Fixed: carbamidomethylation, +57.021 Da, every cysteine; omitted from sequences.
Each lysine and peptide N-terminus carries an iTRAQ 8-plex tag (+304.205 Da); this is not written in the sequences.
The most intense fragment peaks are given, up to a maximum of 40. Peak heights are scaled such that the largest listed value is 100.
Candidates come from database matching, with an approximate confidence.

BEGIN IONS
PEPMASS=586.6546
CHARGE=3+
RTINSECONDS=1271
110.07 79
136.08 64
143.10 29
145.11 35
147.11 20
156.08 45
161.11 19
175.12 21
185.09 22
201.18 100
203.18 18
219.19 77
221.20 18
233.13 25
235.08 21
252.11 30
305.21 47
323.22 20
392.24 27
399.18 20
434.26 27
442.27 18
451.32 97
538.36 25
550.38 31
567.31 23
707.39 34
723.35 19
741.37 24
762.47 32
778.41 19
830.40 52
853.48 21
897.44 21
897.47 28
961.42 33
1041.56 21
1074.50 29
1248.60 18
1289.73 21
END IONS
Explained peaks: 451.32 = y1 +K | 550.38 = y2 +V | 762.47 = y4 +PD | 567.31 = b2 +FD | 741.37 = b4 +SS | 897.47 = b6 +VG | 723.35 = b4-H2O
Top hit: FDSSVGVPDVK (high)
Mods: only the fixed ones
Formula: C65[13C]14H128N18[15N]2O24
Theoretical neutral mass: 1756.9821 Da
Precursor mass error: -22.8 ppm
Cleavages seen: 6 of 10
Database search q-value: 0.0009
Neutral mass: 1756.942 Da
Order not fixed by the main ion series: F1-D2, V5-G6, P8-D9

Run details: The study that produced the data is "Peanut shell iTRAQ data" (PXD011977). Sample organism: Arachis hypogaea. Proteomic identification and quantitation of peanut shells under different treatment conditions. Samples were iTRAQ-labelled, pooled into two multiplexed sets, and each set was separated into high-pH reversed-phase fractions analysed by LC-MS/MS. Sample conditions: run type: fraction series; material: shell; extract: high-pH reversed-phase peptide fraction; itraq channels: mixed treatment conditions. The enzyme used for digestion was trypsin. The instrument was TripleTOF 5600.